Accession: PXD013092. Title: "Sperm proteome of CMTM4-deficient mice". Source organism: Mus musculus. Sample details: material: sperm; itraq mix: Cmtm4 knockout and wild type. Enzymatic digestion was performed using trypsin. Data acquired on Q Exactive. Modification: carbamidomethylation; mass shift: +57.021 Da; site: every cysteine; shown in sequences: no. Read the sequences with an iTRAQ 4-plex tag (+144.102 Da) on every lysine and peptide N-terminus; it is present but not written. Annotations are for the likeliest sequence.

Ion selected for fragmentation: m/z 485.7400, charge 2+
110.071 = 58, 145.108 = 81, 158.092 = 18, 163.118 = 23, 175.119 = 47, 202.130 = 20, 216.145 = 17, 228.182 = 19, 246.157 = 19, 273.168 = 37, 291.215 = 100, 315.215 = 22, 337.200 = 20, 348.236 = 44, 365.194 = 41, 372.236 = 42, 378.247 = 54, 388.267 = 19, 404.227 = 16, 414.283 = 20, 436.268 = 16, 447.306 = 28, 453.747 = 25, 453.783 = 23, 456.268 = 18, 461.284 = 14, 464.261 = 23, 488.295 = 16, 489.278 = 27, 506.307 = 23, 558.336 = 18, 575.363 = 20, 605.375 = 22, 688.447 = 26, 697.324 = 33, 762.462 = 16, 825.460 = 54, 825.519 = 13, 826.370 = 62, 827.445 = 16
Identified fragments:
y1 175.12
y7 697.32
y1-NH3 158.09
a1 246.16
cleaved tag 145.11
Proposed sequence: EGSSFSGR 90%
Molecular formula: C37[13C]3H63N12[15N]O15; Precursor error: +1.7 ppm; Matched intensity: 16%; Source protein: Adipocyte plasma membrane-associated protein (Apmap, Q9D7N9); Residues: 29-36; Observed mass: 969.465 Da; Stretches of unproven order: G2-G7